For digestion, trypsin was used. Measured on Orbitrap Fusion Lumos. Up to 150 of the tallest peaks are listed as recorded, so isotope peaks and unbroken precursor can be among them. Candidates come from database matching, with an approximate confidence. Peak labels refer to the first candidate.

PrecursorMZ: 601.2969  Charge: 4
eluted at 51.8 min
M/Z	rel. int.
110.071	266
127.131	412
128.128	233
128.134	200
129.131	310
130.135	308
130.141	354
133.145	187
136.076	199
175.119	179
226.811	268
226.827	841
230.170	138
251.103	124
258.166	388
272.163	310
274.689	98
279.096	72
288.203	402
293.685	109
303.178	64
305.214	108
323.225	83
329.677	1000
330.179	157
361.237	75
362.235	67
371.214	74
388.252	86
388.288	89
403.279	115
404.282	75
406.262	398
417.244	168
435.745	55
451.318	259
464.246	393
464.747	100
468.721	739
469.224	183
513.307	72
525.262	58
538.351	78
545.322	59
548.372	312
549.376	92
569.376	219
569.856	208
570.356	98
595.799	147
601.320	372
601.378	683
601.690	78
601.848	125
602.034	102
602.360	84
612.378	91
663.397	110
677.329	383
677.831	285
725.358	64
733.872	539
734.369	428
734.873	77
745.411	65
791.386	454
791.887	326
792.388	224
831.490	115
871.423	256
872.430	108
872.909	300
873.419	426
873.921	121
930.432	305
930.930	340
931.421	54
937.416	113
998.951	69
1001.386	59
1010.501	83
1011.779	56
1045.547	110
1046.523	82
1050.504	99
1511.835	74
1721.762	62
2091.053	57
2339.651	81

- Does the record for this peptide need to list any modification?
  Yes, record a TMTpro tag on the N-terminus.

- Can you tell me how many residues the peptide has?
  It has 16 residues.

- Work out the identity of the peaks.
  y1 +R = 175.119, y2 +L = 288.203, y3 +E = 417.244, y7 = 871.423, y9²⁺ +YR = 595.799, y10²⁺ +Y = 677.329, y11²⁺ +L = 733.872, y12²⁺ +D = 791.386, y13²⁺ +Y = 872.909, y14²⁺ +D = 930.432, y15²⁺ +H = 998.951, b1 +[+304.2071]-T = 406.262, b2²⁺ +H = 272.163, b3²⁺ +D = 329.677, b5²⁺ +YD = 468.721, b6²⁺ +L = 525.262, y8-NH3 = 1010.501, y11-NH3²⁺ = 725.358, internal DY-CO = 251.103, internal DY = 279.096, imm(H) = 110.071, imm(Y) = 136.076, whole tag = 305.214, reporter ion = 127.131, reporter ion = 128.128, reporter ion = 128.134, reporter ion = 129.131, reporter ion = 130.135, reporter ion = 130.141, reporter ion = 133.145, b3²⁺ M+1 = 330.179, b5²⁺ M+1 = 469.224, y10²⁺ M+1 = 677.831, y11²⁺ M+1 = 734.369, y11²⁺ M+2 = 734.873, y12²⁺ M+1 = 791.887, y12²⁺ M+2 = 792.388, y7 M+1 = 872.430, y14²⁺ M+1 = 930.930

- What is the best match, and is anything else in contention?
  [+304.2071]-THDYDLYYRPNQDELR
Confidence: 99%

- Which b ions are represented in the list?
  b1, b2, b3, b5 and b6.

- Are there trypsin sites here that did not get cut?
  Missed cleavages: none.

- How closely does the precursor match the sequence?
  Computed m/z 601.2979, giving -1.6 ppm error.